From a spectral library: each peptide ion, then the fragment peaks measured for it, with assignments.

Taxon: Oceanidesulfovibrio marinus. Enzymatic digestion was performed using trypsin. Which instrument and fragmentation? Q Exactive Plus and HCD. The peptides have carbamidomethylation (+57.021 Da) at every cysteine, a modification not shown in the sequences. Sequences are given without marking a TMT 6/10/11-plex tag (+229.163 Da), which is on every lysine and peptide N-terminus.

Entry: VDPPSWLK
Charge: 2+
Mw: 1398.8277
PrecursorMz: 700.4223
m/z;height;ion
101.071;5.6;
143.081;8.0;
150.058;11.2;
200.103;9.1;
216.098;6.5;
230.170;29.4;whole tag
237.091;7.8;
271.140;6.0;
277.199;34.3;
301.243;8.3;a1
323.172;4.7;
325.725;32.0;
329.238;12.4;b1
343.254;18.3;
347.137;12.0;
374.251;8.7;
376.275;19.4;y1
382.765;14.7;
420.224;24.2;
428.343;5.5;
438.281;32.4;
444.265;100.0;b2
456.338;93.2;
473.799;32.8;
478.791;4.7;y6++
489.360;6.2;y2
491.261;14.1;
514.319;5.5;
553.391;8.6;
562.297;11.6;
675.441;8.5;y3
690.357;5.2;
726.398;6.1;
859.523;5.0;y5
875.557;8.1;
926.440;8.1;
946.591;5.6;
956.576;57.0;y6
1017.630;7.6;
1242.710;7.6;
Match probability: 0.99

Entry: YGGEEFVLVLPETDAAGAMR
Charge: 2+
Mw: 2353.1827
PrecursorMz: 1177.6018
m/z;height;ion
175.119;17.7;y1
230.170;32.9;whole tag
301.659;6.1;
343.253;9.2;
365.237;6.2;a1
393.233;19.2;b1
450.254;6.9;b2
507.275;6.7;b3
576.292;71.4;y6
636.319;16.8;b4
765.361;27.1;b5
792.365;14.2;y8
848.456;10.0;
849.455;17.1;
912.431;27.6;b6
1006.523;6.2;
1007.526;23.0;
1011.500;34.1;b7
1018.462;58.9;y10
1034.537;6.8;
1050.569;10.1;
1060.556;11.0;
1061.546;6.0;
1077.558;17.0;
1078.562;100.0;
1124.581;33.1;b8
1131.544;37.4;y11
1149.634;27.0;
1159.617;6.0;
1160.605;7.9;
1168.598;10.9;prec-H2O++
1223.654;46.4;b9
1230.613;16.1;y12
1336.736;31.5;b10
1343.696;21.7;y13
1442.758;7.1;y14
1589.831;9.1;y15
1778.899;7.0;b14
1961.961;7.2;y19
2197.057;7.6;
Match probability: 0.99

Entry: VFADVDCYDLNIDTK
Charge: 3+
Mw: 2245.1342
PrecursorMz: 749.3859
m/z;height;ion
110.071;11.6;
120.081;17.3;imm F
133.043;27.3;imm C(cam)
133.061;13.4;
136.075;100.0;imm Y
175.119;20.3;
200.139;11.9;internal-LN-CO
201.123;11.4;
228.134;16.0;internal-LN
230.170;48.6;whole tag
248.180;16.6;
276.064;16.0;internal-DC
279.097;12.1;internal-YD
293.184;20.5;
329.238;13.8;b1
376.275;83.7;y1
381.222;11.4;
426.234;23.7;
439.127;20.6;internal-DCY
475.343;20.9;
477.322;67.8;y2
539.318;14.1;
547.344;15.2;b3
554.154;10.7;internal-DCYD
574.339;11.0;y3-H2O
584.395;10.3;
590.371;20.4;
592.349;96.7;y3
662.370;49.0;b4
705.433;30.7;y4
760.477;13.1;
761.436;38.6;b5
802.452;10.7;y5-NH3
819.477;33.9;y5
824.379;11.9;
876.467;41.6;b6
945.485;19.4;
987.443;14.4;
1036.494;24.4;b7
1314.585;26.7;b9
Match probability: 0.99

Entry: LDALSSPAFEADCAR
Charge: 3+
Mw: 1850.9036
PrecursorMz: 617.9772
m/z;height;ion
102.055;32.8;imm E
120.081;60.8;imm F
136.076;30.3;
141.102;18.2;
169.097;24.5;
213.087;31.9;
230.170;89.4;whole tag
231.097;20.7;
262.163;27.0;
326.684;75.9;
343.254;33.4;b1
376.275;100.0;
394.218;24.7;
406.186;24.7;y3
408.216;50.2;
447.313;52.2;
470.779;51.4;
493.268;54.7;
528.292;23.3;
529.318;40.9;b3
560.396;17.4;
577.825;17.7;
588.428;34.9;
592.251;34.5;y5
621.342;44.6;
642.402;23.6;b4
646.342;40.4;
677.885;23.9;
711.425;19.1;b5-H2O
721.293;32.1;y6
729.434;19.7;b5
771.915;28.7;
798.460;20.7;b6-H2O
816.470;19.2;b6
868.363;31.4;y7
891.518;17.9;
933.456;19.3;
963.427;22.1;
1076.641;38.1;
1079.645;20.5;
Match probability: 0.99